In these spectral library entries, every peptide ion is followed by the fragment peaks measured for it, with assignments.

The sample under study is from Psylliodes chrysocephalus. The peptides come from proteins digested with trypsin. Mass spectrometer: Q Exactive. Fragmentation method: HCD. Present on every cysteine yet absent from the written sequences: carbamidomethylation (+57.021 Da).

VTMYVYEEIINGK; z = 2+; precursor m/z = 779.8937
120.081 ... 209
128.107 ... 184
129.102 ... 204 (y1-H2O)
136.076 ... 440 (imm. Y)
147.113 ... 204 (y1)
173.128 ... 446 (a2)
183.113 ... 414 (b2-H2O)
200.139 ... 183
201.123 ... 679 (b2)
204.134 ... 232 (y2)
214.119 ... 579
232.140 ... 248
233.095 ... 229 (int. TM)
235.145 ... 187 (int. YV-CO)
246.156 ... 282
259.092 ... 204 (int. EE)
263.139 ... 227 (int. YV)
267.116 ... 529 (int. MY-CO)
276.065 ... 282
295.111 ... 426 (int. MY)
314.153 ... 959 (b3-H2O)
318.177 ... 561 (y3)
327.202 ... 316
332.163 ... 250 (b3)
396.158 ... 316 (int. TMY)
422.156 ... 214 (int. YEE)
431.262 ... 409 (y4)
467.233 ... 300 (a4)
495.227 ... 413 (b4)
544.345 ... 177 (y5)
673.388 ... 208 (y6)
802.434 ... 314 (y7)
876.483 ... 224
965.493 ... 999 (y8)
999.547 ... 309
1064.562 ... 574 (y9)
1119.561 ... 270
1227.627 ... 440 (y10)
1232.645 ... 179
1359.671 ... 187
Confidence: very high

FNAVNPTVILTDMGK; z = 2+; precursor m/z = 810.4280
120.081 ... 431 (imm. F)
129.102 ... 120 (y1-H2O)
133.043 ... 97
136.076 ... 92
156.077 ... 796
173.129 ... 125 (int. TV-CO)
195.090 ... 67
201.123 ... 161 (int. TV)
204.134 ... 70 (y2)
213.099 ... 582
217.098 ... 111
234.124 ... 84 (a2)
245.092 ... 92 (b2-NH3)
262.118 ... 877 (b2)
285.157 ... 136 (int. NAV)
333.155 ... 999 (b3)
335.175 ... 80 (y3)
360.167 ... 233
387.203 ... 153
404.231 ... 134 (a4)
432.226 ... 105 (b4)
450.200 ... 72 (y4)
451.110 ... 362
484.218 ... 76
501.243 ... 77
520.195 ... 68
551.249 ... 165 (y5)
664.334 ... 204 (y6)
764.259 ... 84
777.419 ... 219 (y7)
876.486 ... 67 (y8)
945.519 ... 68
977.530 ... 82 (y9)
992.536 ... 71
1074.587 ... 725 (y10)
1107.527 ... 84
1188.630 ... 472 (y11)
1202.692 ... 109
1287.700 ... 110 (y12)
1321.667 ... 74
Confidence: very high

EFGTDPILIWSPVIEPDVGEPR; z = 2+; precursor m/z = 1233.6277
175.119 ... 78 (y1)
183.150 ... 142 (int. PI-CO)
204.086 ... 182
211.144 ... 95 (int. PI)
272.172 ... 192 (y2)
303.178 ... 137
324.227 ... 219 (int. PIL)
368.191 ... 148
396.187 ... 264
437.310 ... 85 (int. PILI)
439.254 ... 92 (int. DPIL)
525.228 ... 352
532.204 ... 95 (b5-H2O)
557.304 ... 225 (y5)
618.282 ... 82
638.314 ... 149
685.332 ... 306
742.342 ... 115 (b7-H2O)
760.351 ... 142 (b7)
769.383 ... 356 (y7)
798.410 ... 83
855.421 ... 95 (b8-H2O)
873.437 ... 240 (b8)
898.434 ... 145 (y8)
986.520 ... 199 (b9)
989.485 ... 82
1011.500 ... 82
1172.596 ... 84 (b10)
1189.591 ... 83
1190.604 ... 102 (y11-NH3)
1207.631 ... 704 (y11)
1294.666 ... 615 (y12)
1480.745 ... 999 (y13)
1593.825 ... 393 (y14)
1604.746 ... 98
1706.912 ... 194 (y15)
1713.852 ... 173
1714.876 ... 335
1827.943 ... 98
1917.021 ... 96
Confidence: very high